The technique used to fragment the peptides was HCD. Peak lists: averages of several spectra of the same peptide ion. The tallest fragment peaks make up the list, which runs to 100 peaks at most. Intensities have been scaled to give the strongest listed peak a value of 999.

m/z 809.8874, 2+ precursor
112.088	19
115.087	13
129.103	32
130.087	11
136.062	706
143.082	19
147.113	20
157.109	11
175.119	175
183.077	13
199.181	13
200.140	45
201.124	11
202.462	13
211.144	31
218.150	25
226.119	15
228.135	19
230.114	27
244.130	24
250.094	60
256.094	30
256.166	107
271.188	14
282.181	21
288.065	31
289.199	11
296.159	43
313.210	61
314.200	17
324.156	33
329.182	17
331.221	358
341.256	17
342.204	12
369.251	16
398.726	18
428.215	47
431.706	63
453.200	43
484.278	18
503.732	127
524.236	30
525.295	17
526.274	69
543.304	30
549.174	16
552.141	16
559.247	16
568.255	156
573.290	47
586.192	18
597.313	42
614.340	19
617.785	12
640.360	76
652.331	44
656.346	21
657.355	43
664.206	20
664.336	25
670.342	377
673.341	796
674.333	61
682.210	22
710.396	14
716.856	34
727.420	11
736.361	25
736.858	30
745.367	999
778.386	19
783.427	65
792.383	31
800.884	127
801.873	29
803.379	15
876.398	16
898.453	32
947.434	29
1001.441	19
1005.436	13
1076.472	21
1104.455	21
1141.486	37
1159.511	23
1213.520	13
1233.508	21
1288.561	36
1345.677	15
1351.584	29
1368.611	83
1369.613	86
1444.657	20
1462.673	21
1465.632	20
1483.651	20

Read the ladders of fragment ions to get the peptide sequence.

The precursor, m/z 809.8874 with charge state 2+, has neutral mass 1617.760 Da.

The y series is read from the C-terminus and starts from water plus a proton (19.018):
y1 175.119: +156.101 = R
y2 331.221: +156.102 = R
y4 543.304: +212.083 = possibly D + P
y5 614.340: +71.036 = A
y6 727.420: +113.080 = L/I
Difference between MH+ and the last y ion: 891.35 = unidentified residues

We read the b series from the N-terminus, starting from a proton (1.007):
b2 143.082: +142.075 = maybe A + A
b3 256.166: +113.084 = L/I
b4 369.251: +113.085 = L/I
b5 484.278: +115.027 = D
b(n) 1005.436: +521.158 = unidentified residues
b(n) 1076.472: +71.036 = A
b(n) 1288.561: +212.089 = possibly D + P
b(n) 1444.657: +156.096 = R
Gap from the last b ion to MH+ - H2O: 156.10 = R

From b 484.278, y 727.420 and the neutral mass: 408.08 = C(+305.07)

Together the steps give [142.075 Da]LLDC(gsh)LA[212.089 Da]RR, with each open stretch written as its mass. L = Leu or Ile.

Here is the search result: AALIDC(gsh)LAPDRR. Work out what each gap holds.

- AA: calculated 142.074, observed 142.075
- PD: calculated 212.080, observed 212.089
Whole peptide: calculated 1617.760 Da, measured 1617.760.

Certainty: 0.99
Identified fragments: y1 (175.119) | y2 (331.221) | y4 (543.304) | y5 (614.340) | y6 (727.420) | y7++ (568.255) | b2 (143.082) | b3 (256.166) | b4 (369.251) | b5 (484.278) | b7 (1005.436) | b8 (1076.472) | b10 (1288.561) | b11 (1444.657) | y1-H2O (157.109) | y2-H2O (313.210) | y4-H2O (525.295) | y4-NH3 (526.274) | y5-NH3 (597.313) | y6-NH3 (710.396) | y7-H2O++ (559.247) | y8-NH3 (1233.508) | a2 (115.087) | a4 (341.256) | precursor-H2O++ (800.884) | internal LAP (282.181) | internal LID (342.204) | imm(R-NH3) (112.088)